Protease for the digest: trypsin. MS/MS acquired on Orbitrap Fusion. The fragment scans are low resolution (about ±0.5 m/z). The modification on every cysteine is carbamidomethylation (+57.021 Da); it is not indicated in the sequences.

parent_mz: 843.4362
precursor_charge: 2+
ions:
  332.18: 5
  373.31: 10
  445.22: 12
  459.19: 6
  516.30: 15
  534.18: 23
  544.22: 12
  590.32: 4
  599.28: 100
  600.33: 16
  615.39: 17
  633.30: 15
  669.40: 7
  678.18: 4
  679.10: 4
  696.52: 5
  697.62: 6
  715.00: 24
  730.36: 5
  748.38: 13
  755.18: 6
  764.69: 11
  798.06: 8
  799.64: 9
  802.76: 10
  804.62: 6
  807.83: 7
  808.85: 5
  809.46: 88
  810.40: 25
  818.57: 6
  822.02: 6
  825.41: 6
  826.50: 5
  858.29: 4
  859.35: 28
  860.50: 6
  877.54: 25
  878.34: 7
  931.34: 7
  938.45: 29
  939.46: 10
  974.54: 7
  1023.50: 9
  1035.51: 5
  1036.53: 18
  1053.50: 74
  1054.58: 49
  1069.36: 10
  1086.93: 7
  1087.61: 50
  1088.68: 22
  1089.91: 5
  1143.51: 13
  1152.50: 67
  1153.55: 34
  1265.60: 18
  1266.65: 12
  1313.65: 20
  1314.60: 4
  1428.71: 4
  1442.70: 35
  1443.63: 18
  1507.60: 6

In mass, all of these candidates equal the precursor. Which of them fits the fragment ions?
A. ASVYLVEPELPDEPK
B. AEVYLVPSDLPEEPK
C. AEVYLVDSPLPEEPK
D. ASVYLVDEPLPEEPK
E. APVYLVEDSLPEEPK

Answer: D
For the b and y ions, the match counts are 13 for A, 8 for B, 9 for C, 19 for D and 9 for E.

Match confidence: confident, 99%
Explained peaks:
y3	373.31
b5-H2O	516.30
b5	534.18
y5	599.28
y5 isotope	600.33
b6-H2O	615.39
b6	633.30
y12++	715.00
b7-H2O	730.36
b7	748.38
y13++	764.69
y14++	807.83
y7	809.46
y7 isotope	810.40
b8-H2O	859.35
b8-H2O isotope	860.50
b8	877.54
b8 isotope	878.34
y8	938.45
y8 isotope	939.46
b9	974.54
y9-H2O	1035.51
y9-NH3	1036.53
y9	1053.50
y9 isotope	1054.58
b10	1087.61
b10 isotope	1088.68
y10	1152.50
y10 isotope	1153.55
y11	1265.60
y11 isotope	1266.65
b12	1313.65
b12 isotope	1314.60
y12	1428.71
b13	1442.70
b13 isotope	1443.63